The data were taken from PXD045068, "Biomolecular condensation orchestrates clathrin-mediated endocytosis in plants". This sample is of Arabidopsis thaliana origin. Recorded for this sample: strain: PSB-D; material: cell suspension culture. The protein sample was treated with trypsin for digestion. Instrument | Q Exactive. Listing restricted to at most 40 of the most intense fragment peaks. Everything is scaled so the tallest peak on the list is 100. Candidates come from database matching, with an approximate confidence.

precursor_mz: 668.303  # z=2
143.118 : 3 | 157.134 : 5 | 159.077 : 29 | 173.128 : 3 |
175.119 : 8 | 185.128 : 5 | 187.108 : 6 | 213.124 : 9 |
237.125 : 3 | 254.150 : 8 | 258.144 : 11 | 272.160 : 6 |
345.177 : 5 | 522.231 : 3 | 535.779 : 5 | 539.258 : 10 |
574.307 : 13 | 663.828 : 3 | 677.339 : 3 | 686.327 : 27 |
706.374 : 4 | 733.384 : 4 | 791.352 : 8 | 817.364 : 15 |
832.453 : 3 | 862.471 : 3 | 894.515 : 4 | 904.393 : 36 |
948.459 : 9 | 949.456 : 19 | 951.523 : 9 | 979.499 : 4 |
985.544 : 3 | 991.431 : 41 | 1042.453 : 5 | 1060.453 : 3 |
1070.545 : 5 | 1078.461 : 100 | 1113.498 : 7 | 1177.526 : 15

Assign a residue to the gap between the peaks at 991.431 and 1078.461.
Difference 87.030, in line with serine (S) (residue mass 87.032).

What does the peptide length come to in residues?
Length: 12 residues.

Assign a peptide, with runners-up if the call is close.
* SAVSSSMFNSYR (99%)

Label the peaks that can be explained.
175.119 [y1]; 539.258 [y4]; 686.327 [y5]; 817.364 [y6]; 904.393 [y7]; 991.431 [y8]; 1078.461 [y9]; 1177.526 [y10]; 159.077 [b2]; 258.144 [b3]; 345.177 [b4]; 522.231 [y4-NH3]; 1060.453 [y9-H2O]; 187.108 [internal VS]

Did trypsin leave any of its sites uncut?
Count: 0.

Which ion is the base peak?
The peak at m/z 1078.461 comes from y9, that is, the last 9 residues (SSSMFNSYR), charge 1+.